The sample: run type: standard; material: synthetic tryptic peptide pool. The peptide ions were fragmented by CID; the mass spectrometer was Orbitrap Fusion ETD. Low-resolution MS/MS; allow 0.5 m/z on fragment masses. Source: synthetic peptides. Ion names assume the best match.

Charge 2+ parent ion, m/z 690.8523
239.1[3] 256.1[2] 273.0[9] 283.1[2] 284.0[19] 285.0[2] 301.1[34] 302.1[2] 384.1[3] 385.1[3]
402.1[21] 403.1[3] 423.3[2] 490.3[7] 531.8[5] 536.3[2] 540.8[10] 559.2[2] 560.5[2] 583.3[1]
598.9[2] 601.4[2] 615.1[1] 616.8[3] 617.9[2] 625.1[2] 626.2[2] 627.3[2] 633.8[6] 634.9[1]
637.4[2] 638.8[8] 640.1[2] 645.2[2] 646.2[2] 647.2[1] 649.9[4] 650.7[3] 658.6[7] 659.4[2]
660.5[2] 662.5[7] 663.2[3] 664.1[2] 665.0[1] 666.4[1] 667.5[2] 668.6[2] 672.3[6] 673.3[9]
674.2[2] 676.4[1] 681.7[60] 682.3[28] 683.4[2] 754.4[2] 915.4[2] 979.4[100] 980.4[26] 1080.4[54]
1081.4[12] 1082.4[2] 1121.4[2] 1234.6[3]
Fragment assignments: 979.4: y8, 681.7: parent-H2O++, 1080.4: y9, 301.1: b2, 980.4: y8 M+1, 402.1: b3, 284.0: b2-NH3, 1081.4: y9 M+1, 540.8: y9++, 273.0: a2, 490.3: y8++, 633.8: y10++, 531.8: y9-H2O++, 1234.6: b10, 384.1: b3-H2O, 403.1: b3 M+1, 283.1: b2-H2O, 754.4: y6, 536.3: y4, 1121.4: b9
Match: NWTPQAM(ox)LYLK 99%
Mass error: -0.5 ppm | Cleavages seen: 7 of 10 | Measured neutral mass: 1379.690 Da | Residues whose order the peaks leave open: P4-Q5, A6-M7, L8-Y9